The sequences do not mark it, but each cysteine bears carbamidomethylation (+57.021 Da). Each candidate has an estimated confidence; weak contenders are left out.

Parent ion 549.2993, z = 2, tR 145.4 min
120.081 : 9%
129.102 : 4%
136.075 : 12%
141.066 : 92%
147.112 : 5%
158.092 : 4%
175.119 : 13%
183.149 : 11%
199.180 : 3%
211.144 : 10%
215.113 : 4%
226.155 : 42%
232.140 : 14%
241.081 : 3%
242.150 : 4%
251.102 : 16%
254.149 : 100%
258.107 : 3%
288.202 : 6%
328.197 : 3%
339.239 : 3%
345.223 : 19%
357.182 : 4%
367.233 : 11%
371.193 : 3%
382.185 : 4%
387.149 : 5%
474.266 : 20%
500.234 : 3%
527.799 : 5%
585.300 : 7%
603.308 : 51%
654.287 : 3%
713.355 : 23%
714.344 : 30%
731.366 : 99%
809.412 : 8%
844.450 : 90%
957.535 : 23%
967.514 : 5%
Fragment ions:
m/z 141.066: b(1)
m/z 158.092: y(1)-NH3
m/z 175.119: y(1)
m/z 215.113: y(2)-NH3
m/z 226.155: a(2)
m/z 232.140: y(2)
m/z 242.150: LQ internal
m/z 254.149: b(2)
m/z 258.107: QE internal
m/z 328.197: y(3)-NH3
m/z 339.239: a(3)
m/z 345.223: y(3)
m/z 357.182: y(6)-H2O++
m/z 367.233: b(3)
m/z 371.193: LQE internal
m/z 387.149: QEE internal
m/z 474.266: y(4)
m/z 500.234: LQEE internal
m/z 585.300: y(5)-H2O
m/z 603.308: y(5)
m/z 713.355: y(6)-H2O
m/z 714.344: y(6)-NH3
m/z 731.366: y(6)
m/z 844.450: y(7)
m/z 957.535: y(8)
First choice: [Carbamyl]-PLLQEELGR
Posterior probability: 99%
Other contenders: none
Mods: carbamylation on the N-terminus
Precursor error: -3.3 ppm
Backbone bonds with an ion: 8 of 8
Protein: Ribosomal RNA processing protein 1 homolog A (RRP1, P56182)
Position in protein: 69-77
Taxon: Homo sapiens
Precursor neutral mass: 1096.584 Da
Order taken from the database: none

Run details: The specimen is from Homo sapiens. Sample conditions: run type: fraction series; strain: HEK293; material: cells; dose: 250 µg peptide; fraction: 01. Proteins were proteolysed with trypsin. Fragmentation type: HCD.